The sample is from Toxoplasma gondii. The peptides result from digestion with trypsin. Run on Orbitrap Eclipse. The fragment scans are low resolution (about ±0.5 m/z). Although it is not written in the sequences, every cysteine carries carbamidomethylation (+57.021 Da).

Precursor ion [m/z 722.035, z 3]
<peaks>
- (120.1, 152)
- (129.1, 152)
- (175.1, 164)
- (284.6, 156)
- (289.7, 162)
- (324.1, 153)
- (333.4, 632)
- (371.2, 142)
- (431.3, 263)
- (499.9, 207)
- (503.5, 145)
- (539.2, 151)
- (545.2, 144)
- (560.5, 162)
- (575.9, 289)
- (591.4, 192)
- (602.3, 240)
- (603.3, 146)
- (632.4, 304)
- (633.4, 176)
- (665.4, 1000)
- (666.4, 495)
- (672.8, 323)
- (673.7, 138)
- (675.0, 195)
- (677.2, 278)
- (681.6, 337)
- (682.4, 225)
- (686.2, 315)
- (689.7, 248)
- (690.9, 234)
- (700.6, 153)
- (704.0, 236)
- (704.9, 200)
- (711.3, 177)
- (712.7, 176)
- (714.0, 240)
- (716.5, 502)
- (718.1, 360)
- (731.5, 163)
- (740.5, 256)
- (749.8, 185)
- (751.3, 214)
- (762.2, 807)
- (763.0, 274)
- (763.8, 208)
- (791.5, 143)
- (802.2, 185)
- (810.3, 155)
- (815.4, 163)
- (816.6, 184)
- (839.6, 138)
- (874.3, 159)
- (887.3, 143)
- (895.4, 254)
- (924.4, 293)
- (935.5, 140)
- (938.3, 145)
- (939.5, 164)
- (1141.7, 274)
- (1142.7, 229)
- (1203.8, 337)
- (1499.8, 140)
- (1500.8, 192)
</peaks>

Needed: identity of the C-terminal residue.
Arginine (R).

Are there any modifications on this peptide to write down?
No, none.

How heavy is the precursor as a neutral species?
M = (m/z − 1.00728) × 3 = 2163.083 Da.

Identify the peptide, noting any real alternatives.
FGLNDRLPIDQTEPHGAAGR, probability 99%

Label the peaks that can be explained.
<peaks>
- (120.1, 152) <immonium F>
- (129.1, 152) <?>
- (175.1, 164) <y1>
- (284.6, 156) <?>
- (289.7, 162) <?>
- (324.1, 153) <?>
- (333.4, 632) <y7++>
- (371.2, 142) <?>
- (431.3, 263) <y5>
- (499.9, 207) <?>
- (503.5, 145) <y10-H2O++>
- (539.2, 151) <?>
- (545.2, 144) <?>
- (560.5, 162) <?>
- (575.9, 289) <?>
- (591.4, 192) <?>
- (602.3, 240) <?>
- (603.3, 146) <?>
- (632.4, 304) <?>
- (633.4, 176) <?>
- (665.4, 1000) <y7>
- (666.4, 495) <y7 M+1>
- (672.8, 323) <?>
- (673.7, 138) <?>
- (675.0, 195) <y13++>
- (677.2, 278) <?>
- (681.6, 337) <?>
- (682.4, 225) <?>
- (686.2, 315) <b12++>
- (689.7, 248) <?>
- (690.9, 234) <?>
- (700.6, 153) <?>
- (704.0, 236) <?>
- (704.9, 200) <?>
- (711.3, 177) <?>
- (712.7, 176) <?>
- (714.0, 240) <?>
- (716.5, 502) <parent-H2O+++>
- (718.1, 360) <?>
- (731.5, 163) <y14++>
- (740.5, 256) <?>
- (749.8, 185) <?>
- (751.3, 214) <?>
- (762.2, 807) <?>
- (763.0, 274) <?>
- (763.8, 208) <?>
- (791.5, 143) <?>
- (802.2, 185) <?>
- (810.3, 155) <?>
- (815.4, 163) <?>
- (816.6, 184) <b7>
- (839.6, 138) <?>
- (874.3, 159) <?>
- (887.3, 143) <?>
- (895.4, 254) <y9>
- (924.4, 293) <y17++>
- (935.5, 140) <?>
- (938.3, 145) <?>
- (939.5, 164) <?>
- (1141.7, 274) <b10>
- (1142.7, 229) <b10 M+1>
- (1203.8, 337) <?>
- (1499.8, 140) <b13>
- (1500.8, 192) <?>
</peaks>

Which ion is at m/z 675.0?
At m/z 675.0: y13++, corresponding to the last 13 residues (PIDQTEPHGAAGR), charge 2+.

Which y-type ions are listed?
y1, y5, y7, y9, y13, y14 and y17.